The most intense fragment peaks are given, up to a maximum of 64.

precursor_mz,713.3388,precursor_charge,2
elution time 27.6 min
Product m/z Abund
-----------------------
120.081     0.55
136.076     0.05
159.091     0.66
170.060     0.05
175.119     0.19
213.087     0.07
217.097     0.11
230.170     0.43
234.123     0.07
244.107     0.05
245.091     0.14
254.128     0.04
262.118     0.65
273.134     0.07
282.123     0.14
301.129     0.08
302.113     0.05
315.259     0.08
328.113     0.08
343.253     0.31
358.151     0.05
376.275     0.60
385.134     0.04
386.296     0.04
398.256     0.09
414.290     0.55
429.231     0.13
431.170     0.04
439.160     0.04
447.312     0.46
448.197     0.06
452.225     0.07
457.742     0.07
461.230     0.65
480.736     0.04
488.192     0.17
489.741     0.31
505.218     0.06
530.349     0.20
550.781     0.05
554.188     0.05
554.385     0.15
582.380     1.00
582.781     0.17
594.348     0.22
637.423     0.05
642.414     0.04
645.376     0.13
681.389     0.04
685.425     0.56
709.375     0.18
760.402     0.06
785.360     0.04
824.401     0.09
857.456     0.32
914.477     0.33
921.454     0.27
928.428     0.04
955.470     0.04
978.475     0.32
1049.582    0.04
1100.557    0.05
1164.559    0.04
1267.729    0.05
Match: FNWGPDDM[Oxidation]AK[TMT6plex]
Estimated probability: 99%
Runners-up: none in contention
Modifications: oxidation on M8 and a TMT 6/10/11-plex tag on K10; Molecular formula: C61[13C]4H93N14[15N]O19S; Monoisotopic mass: 1424.6597 Da; Mass error: +2.3 ppm; Matched intensity: 68%; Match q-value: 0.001; Protein match: Glycine betaine ABC transporter substrate-binding protein (DQK91_03140, A0A6P1ZJF1); Position in protein: 243-252; Organism: Oceanidesulfovibrio marinus; Observed mass: 1424.663 Da; Order not shown by the fragments: F1-N2
Peak assignments:
Imm-F 120.08
Imm-W 159.09
PD internal 213.09
whole tag 230.17
a2 234.12
b2-H2O 244.11
b2-NH3 245.09
b2 262.12
NW-CO internal 273.13
NW internal 301.13
PDD internal 328.11
NWG internal 358.15
y1 376.28
GPDD internal 385.13
y6-CH4SO++ 429.23
b3-NH3 431.17
y2 447.31
b3 448.20
y6-H2O++ 452.23
y7-CH4SO++ 457.74
y6++ 461.23
y7-H2O++ 480.74
b4-NH3 488.19
y7++ 489.74
b4 505.22
y3-CH4SO 530.35
y8-CH4SO++ 550.78
y8++ 582.78
y3 594.35
y4-CH4SO 645.38
y4 709.38
y5-CH4SO 760.40
y5 824.40
y6-CH4SO 857.46
y7-CH4SO 914.48
y6 921.45
y7 978.48
y8-CH4SO 1100.56
y8 1164.56

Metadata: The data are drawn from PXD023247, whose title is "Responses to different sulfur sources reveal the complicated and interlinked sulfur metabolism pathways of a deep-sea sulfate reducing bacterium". The sample was sourced from Oceanidesulfovibrio marinus. Recorded for this sample: run type: fraction series; strain: CS1; material: cells. Digestion was done with trypsin. These are HCD spectra acquired on Q Exactive Plus.